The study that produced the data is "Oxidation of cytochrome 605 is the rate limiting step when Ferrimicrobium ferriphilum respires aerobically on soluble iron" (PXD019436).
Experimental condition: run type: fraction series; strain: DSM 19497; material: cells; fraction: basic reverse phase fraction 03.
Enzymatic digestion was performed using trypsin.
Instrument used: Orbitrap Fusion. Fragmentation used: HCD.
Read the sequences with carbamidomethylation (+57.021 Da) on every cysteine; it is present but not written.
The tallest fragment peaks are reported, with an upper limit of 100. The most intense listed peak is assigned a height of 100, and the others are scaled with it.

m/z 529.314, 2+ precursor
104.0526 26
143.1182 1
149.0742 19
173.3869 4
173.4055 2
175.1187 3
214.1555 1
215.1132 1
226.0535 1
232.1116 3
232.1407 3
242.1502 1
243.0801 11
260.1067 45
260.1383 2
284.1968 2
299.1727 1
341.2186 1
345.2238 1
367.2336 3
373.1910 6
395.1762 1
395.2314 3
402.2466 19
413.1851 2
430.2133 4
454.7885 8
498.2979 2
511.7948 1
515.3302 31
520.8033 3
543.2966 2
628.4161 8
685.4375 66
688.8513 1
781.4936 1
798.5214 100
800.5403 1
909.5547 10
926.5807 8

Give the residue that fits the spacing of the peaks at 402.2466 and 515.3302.
Gap of 113.0836 observed, consistent with residue mass 113.0841 for leucine or isoleucine (L/I).

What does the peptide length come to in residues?
10 residues in total.

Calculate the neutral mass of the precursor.
Applying (m/z − 1.00728) × 2 yields 1056.613 Da.

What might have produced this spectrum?
MQLGIIGLGR
Match confidence: near certain
Could also be: nothing close

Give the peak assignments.
y1 (175.1187); y2 (232.1407); y3 (345.2238); y4 (402.2466); y5 (515.3302); y6 (628.4161); y7 (685.4375); y8 (798.5214); y9 (926.5807); b2 (260.1067); b3 (373.1910); b4 (430.2133); b5 (543.2966); y2-NH3 (215.1132); y8-NH3 (781.4936); y9-NH3 (909.5547); b2-NH3 (243.0801); b4-NH3 (413.1851); a2 (232.1116); parent-NH3^2+ (520.8033); internal QL-CO (214.1555); internal QL (242.1502); internal LGI (284.1968); internal QLG (299.1727); internal GIIG (341.2186); imm M (104.0526)